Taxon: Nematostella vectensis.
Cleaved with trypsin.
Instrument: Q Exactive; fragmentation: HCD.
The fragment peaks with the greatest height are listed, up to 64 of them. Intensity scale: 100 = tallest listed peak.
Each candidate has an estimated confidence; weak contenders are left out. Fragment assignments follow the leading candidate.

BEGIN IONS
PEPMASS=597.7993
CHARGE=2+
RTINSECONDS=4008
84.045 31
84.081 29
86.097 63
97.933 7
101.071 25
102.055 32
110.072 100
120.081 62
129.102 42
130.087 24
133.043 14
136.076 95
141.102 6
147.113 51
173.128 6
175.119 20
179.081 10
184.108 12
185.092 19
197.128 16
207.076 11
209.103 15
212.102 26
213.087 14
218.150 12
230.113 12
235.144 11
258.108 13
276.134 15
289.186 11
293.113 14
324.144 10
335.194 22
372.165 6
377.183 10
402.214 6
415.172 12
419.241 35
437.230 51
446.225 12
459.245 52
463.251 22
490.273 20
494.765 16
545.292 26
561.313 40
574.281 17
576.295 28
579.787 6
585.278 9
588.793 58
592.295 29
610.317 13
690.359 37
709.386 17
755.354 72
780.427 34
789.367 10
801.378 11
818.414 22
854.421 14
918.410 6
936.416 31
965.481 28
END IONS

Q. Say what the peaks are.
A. 175.12 y1+ +R; 419.24 y3+ +PF; 490.27 y4+ +A; 561.31 y5+ +A; 690.36 y6+ +E; 818.41 y7+ +Q; 965.48 y8+ +F; 230.11 b2+ +QT; 377.18 b3+ +F; 402.21 y3-NH3+; 801.38 y7-NH3+; 212.10 b2-H2O+; 213.09 b2-NH3+; 101.07 a1+; 588.79 precursor-H2O++; 84.05 imm E-H2O; 102.06 imm E; 120.08 imm F

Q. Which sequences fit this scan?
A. QTFQEAAPFR (99%)

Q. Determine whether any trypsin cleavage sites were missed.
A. Missed sites: 0.

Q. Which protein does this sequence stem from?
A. Dolichyl-diphosphooligosaccharide--protein glycosyltransferase subunit 2 (NEMVEDRAFT_v1g245416, A7SI16), residues 36 to 45.

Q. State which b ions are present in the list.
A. b2 and b3.

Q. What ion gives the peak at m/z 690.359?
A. mz=690.359; ion=y6+; description=the last 6 residues (EAAPFR), charge 1+